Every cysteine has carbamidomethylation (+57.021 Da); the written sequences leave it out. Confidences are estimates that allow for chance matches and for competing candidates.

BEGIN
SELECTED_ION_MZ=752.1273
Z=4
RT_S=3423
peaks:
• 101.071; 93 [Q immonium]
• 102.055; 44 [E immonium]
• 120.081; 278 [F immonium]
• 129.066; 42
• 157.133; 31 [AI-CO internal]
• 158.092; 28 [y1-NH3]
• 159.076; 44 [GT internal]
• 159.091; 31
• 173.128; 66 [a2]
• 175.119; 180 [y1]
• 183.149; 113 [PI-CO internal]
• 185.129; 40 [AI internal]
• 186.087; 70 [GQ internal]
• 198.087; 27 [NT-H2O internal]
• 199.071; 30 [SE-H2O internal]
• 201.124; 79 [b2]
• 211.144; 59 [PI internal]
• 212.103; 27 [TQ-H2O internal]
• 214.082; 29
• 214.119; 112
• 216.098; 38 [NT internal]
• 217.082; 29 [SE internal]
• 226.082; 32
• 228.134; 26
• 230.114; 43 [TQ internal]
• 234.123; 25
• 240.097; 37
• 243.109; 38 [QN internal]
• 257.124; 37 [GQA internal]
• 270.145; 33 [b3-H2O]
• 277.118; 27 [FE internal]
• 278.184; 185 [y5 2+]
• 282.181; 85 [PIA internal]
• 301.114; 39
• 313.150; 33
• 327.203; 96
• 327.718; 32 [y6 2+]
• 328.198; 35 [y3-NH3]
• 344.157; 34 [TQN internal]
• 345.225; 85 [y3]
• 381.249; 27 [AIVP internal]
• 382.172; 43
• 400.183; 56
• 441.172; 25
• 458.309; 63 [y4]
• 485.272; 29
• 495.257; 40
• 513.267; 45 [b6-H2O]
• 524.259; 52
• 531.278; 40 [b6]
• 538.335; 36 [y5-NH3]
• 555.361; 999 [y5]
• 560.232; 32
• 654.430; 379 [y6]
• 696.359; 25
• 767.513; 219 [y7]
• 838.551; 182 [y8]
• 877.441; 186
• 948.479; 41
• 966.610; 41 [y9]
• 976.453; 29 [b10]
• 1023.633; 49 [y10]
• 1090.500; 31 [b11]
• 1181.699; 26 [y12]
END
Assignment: LSSGSVSETQNFEQNTDGTGQAIVPIAVR
Estimated confidence: 99%
Modifications: none; Calculated monoisotopic mass: 3004.4738 Da; Matched intensity: 80%; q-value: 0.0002; Species: Equus caballus; Neutral mass: 3004.480 Da; Residues the ladder does not order: L1-S2, S3-V6, S7-Q10, F12-D17, G18-T19, A27-V28

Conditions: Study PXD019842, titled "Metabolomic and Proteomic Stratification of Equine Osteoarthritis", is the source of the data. The sample was obtained from Equus caballus. Sample details: material: synovial fluid; extract: ProteoMiner depleted. Digestion of the proteins employed trypsin. The instrument in this experiment was Q Exactive.